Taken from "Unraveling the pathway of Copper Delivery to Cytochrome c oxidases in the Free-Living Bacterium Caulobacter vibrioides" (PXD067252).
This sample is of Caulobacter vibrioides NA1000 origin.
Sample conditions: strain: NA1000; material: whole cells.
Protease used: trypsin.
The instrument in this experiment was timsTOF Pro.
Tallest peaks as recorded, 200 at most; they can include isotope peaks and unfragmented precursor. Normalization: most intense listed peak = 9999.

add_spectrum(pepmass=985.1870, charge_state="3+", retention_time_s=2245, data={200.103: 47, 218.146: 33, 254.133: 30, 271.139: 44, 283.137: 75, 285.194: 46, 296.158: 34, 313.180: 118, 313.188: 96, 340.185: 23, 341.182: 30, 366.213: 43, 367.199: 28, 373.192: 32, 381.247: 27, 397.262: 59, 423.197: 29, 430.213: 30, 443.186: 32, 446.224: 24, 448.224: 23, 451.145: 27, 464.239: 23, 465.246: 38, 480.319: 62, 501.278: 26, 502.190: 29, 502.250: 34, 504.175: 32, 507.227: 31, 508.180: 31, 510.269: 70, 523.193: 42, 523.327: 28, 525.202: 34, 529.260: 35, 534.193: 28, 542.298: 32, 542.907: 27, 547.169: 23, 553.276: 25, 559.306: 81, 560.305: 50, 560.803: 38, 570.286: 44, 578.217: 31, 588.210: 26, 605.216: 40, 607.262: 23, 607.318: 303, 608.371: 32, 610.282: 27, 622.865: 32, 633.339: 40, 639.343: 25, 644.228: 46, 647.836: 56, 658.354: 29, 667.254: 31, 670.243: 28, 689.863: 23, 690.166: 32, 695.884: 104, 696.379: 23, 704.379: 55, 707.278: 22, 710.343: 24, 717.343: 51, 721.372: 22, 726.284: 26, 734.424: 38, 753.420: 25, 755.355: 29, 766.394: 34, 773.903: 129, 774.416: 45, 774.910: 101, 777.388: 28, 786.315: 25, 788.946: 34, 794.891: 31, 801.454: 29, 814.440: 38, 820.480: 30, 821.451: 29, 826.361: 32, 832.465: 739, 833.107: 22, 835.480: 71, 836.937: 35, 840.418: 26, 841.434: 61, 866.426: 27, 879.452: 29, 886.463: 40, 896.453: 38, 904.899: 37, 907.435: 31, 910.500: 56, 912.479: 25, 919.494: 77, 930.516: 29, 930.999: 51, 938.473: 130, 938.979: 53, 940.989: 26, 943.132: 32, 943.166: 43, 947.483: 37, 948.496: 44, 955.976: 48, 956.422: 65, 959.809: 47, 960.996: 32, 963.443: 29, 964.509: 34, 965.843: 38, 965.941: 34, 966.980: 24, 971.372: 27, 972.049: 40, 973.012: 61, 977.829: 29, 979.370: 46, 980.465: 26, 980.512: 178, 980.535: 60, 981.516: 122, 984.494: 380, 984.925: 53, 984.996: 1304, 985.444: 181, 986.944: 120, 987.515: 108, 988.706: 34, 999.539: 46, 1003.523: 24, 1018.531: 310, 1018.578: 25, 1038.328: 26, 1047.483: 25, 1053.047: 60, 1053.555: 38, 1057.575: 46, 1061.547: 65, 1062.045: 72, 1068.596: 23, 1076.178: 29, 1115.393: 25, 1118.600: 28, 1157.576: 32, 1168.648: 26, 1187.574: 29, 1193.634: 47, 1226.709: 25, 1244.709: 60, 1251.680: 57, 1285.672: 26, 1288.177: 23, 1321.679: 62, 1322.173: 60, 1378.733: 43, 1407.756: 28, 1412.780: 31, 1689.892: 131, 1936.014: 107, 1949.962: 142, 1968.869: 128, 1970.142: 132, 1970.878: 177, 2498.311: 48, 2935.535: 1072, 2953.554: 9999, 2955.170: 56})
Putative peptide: QAIAADSALRPAEIPANFVADPKPAYTR - 60%
Observed mass: 2952.539 Da
Identified fragments:
* 200.10 = b2+
* 285.19 = a3+
* 296.16 = b3-NH3+
* 313.19 = b3+
* 366.21 = b4-H2O+
* 367.20 = b4-NH3+
* 465.25 = y8-H2O++
* 510.27 = y4+
* 559.31 = y10++
* 570.29 = b6+
* 607.32 = y5+
* 647.84 = b13++
* 689.86 = y12++
* 704.38 = b14++
* 710.34 = b8-H2O+
* 773.90 = y14++
* 832.47 = y7+
* 836.94 = b17-NH3++
* 841.43 = b9+
* 980.51 = b10-NH3+
* 981.52 = b10-NH3+ isotope
* 1018.53 = y9+
* 1061.55 = b21++
* 1062.05 = b21++ isotope
* 1285.67 = y24++
* 1407.76 = b14+
* 1689.89 = b17+
* 1936.01 = b19+
* 2498.31 = b25-NH3+
* 2953.55 = p+